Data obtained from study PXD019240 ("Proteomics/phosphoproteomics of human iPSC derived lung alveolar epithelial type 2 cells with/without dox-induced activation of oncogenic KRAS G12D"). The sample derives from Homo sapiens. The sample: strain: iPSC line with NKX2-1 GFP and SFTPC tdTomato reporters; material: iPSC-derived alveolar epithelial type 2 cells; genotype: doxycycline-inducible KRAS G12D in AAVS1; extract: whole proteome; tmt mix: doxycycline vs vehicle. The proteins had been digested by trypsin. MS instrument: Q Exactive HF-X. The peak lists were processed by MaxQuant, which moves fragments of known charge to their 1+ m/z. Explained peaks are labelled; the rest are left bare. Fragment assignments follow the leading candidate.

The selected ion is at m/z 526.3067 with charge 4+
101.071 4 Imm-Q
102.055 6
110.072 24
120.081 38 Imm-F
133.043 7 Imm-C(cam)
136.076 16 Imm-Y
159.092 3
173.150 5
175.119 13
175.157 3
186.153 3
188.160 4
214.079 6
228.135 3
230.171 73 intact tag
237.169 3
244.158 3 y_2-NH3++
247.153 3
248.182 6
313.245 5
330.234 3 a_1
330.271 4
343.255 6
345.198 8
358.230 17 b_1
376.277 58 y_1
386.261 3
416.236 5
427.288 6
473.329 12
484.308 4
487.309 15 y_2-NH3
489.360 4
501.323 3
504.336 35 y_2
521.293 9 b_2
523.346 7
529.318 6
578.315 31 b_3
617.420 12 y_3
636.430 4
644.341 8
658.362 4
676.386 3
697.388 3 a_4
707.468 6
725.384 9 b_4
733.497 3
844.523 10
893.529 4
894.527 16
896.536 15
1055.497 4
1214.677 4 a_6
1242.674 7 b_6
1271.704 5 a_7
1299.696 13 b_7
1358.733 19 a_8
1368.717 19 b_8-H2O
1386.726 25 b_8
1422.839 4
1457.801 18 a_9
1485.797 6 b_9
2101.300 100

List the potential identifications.
[TMT6plex]-QYGFC[Carbamidomethyl]K[TMT6plex]GSVIQK[TMT6plex], probability 0.99

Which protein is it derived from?
Alpha-2-HS-glycoprotein (AHSG, P12763, Bos taurus), residues 226 to 237.

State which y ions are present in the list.
y1, y2 and y3.

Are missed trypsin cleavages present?
1 found, after K6.

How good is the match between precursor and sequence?
Expected m/z 526.3063; deviation +0.7 ppm.